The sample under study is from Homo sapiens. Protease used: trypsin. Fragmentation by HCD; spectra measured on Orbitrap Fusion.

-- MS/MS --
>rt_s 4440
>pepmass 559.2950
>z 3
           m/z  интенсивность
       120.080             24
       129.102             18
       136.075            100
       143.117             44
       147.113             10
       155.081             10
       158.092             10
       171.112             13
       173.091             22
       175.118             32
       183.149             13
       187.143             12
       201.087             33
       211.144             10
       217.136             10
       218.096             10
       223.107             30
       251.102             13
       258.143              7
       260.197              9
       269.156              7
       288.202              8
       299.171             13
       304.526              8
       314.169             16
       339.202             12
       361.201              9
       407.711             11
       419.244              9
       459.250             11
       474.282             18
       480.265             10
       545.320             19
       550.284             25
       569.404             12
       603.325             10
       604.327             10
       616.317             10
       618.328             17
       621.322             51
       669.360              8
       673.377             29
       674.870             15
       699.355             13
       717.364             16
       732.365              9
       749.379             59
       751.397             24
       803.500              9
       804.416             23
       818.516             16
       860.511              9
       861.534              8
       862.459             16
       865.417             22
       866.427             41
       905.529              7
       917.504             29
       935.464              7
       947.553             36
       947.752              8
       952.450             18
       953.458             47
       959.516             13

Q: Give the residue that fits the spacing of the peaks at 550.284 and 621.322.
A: A residue mass of 71.037, that of alanine (A), matches the observed gap of 71.038.

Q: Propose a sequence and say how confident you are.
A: NMKELTPLQAMMLR - very high, 99%

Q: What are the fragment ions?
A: y1-NH3 = 158.092 | y1 = 175.118 | a2 = 218.096 | y2 = 288.202 | PLQ internal = 339.202 | b7^2 = 407.711 | y3 = 419.244 | y8^2 = 480.265 | y4 = 550.284 | b5 = 616.317 | y5 = 621.322 | b6-H2O = 699.355 | b6 = 717.364 | y6-NH3 = 732.365 | y6 = 749.379 | b13^2 = 751.397 | y7 = 862.459 | y8 = 959.516
Probably mixed in: YSDFEWLR, charge 2, m/z 558.26; its peaks: b2 = 251.102 | y3 = 474.282 | y4 = 603.325 | y6 = 865.417 | y7 = 952.450